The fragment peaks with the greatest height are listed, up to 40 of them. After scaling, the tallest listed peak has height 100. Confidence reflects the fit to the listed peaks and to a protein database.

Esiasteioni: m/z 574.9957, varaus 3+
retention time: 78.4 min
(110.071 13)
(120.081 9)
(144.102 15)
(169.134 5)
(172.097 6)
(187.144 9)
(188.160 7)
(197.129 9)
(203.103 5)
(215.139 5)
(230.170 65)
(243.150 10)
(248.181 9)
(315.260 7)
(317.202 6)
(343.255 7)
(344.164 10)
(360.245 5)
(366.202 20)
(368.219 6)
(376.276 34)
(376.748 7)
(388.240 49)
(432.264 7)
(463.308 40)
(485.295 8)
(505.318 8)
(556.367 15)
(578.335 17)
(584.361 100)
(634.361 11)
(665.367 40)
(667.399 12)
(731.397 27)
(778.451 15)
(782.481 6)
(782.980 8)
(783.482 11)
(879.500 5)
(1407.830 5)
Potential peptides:
1) (+229.16)-SAPVM(+15.99)LTLSDSK(+229.16) (firm, 99%)
Mass error: +0.8 ppm
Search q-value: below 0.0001
Source protein: Retinoblastoma-binding protein 5 (RBBP5, Q15291)
Residues: 130-141
Residues the ladder does not order: none
Fragment ions: 376.28 is y1, 463.31 is y2, 578.34 is y3, 665.37 is y4, 778.45 is y5, 879.50 is y6, 317.20 is b1, 388.24 is b2, 485.30 is b3, 584.36 is b4, 731.40 is b5, 667.40 is b5-CH4SO, 360.25 is a2, 556.37 is a4, 169.13 is int. PV-CO, 187.14 is int. LT-CO, 197.13 is int. PV, 215.14 is int. LT, 344.16 is int. PVM(+15.99), 230.17 is whole tag

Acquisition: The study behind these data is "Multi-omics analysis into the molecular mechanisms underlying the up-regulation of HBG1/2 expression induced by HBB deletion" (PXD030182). In terms of species, the sample is from Homo sapiens. Sample conditions: strain: HUDEP2; material: cells; mixed conditions: wild type and HBB knockout. The digest was prepared with trypsin. The mass spectrometer used was LTQ Orbitrap, with HCD as the fragmentation method.